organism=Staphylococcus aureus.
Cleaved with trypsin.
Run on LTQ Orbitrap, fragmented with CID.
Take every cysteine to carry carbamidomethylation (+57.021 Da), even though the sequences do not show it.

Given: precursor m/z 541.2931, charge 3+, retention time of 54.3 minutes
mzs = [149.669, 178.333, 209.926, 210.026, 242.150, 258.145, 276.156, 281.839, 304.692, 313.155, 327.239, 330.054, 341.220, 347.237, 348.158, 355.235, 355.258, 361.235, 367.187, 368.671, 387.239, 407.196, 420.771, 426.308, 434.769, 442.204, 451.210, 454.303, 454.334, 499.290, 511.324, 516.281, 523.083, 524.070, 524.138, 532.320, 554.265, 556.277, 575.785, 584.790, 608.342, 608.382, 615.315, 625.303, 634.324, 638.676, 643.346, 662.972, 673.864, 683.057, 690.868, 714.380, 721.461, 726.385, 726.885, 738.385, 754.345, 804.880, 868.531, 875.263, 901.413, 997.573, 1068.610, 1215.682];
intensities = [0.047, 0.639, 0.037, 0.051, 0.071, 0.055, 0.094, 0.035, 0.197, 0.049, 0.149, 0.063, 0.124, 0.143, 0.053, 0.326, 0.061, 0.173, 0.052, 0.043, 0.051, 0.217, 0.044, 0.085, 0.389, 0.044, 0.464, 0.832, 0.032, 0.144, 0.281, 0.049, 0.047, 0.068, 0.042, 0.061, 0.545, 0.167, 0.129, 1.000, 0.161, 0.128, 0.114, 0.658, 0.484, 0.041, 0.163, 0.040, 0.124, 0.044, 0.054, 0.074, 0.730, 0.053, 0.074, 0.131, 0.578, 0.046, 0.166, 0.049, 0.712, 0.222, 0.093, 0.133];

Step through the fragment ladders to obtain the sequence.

The precursor at m/z 541.2931, charge 3+, has a neutral mass of 1620.857 Da.

y ions in order from the C-terminus, measured from water plus a proton (19.018):
y2 276.156: +257.138 = a gap, perhaps E + K, or R + T
y3 407.196: +131.040 = M
y4 554.265: +147.069 = F
y5 625.303: +71.038 = A
y6 754.345: +129.042 = E
y7 901.413: +147.068 = F
Final y -> MH+: 720.45 = a stretch of undetermined residues

b fragments, read from the N-terminus, starting with one proton (1.007):
b ion 242.150: +241.143 = a gap, perhaps L/I + Q
b ion 355.235: +113.085 = L/I
b ion 454.303: +99.068 = V
b ion 511.324: +57.021 = G
b ion 608.382: +97.058 = P
b ion 721.461: +113.079 = L/I
b ion 868.531: +147.070 = F
b ion 997.573: +129.042 = E
b ion 1068.610: +71.037 = A
b ion 1215.682: +147.072 = F
Step from the last b ion to MH+ less water: 388.17 = a stretch of undetermined residues

Sequence with mass gaps: {241.143}LVGPLFEAFM{257.138}. Mass does not tell L from I, so L stands for either.

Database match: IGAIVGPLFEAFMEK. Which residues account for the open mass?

- IGA: calculated 241.143, observed 241.143
- EK: calculated 257.138, observed 257.138
Its calculated mass is 1620.859 Da, and the precursor gives 1620.857.

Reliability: high, 99%
Peaks accounted for:
242.150	b3
258.145	y2-H2O
276.156	y2
313.155	y5(2+)
327.239	a4
341.220	GAIV internal
348.158	FEA internal
355.235	b4
368.671	y6-H2O(2+)
407.196	y3
426.308	a5
442.204	y7-H2O(2+)
451.210	y7(2+)
454.303	b5
511.324	b6
554.265	y4
556.277	y9(2+)
575.785	y10-H2O(2+)
584.790	y10(2+)
608.382	b7
625.303	y5
634.324	y11(2+)
690.868	y12(2+)
721.461	b8
726.385	y13(2+)
726.885	y13(2+) isotope
754.345	y6
868.531	b9
901.413	y7
997.573	b10
1068.610	b11
1215.682	b12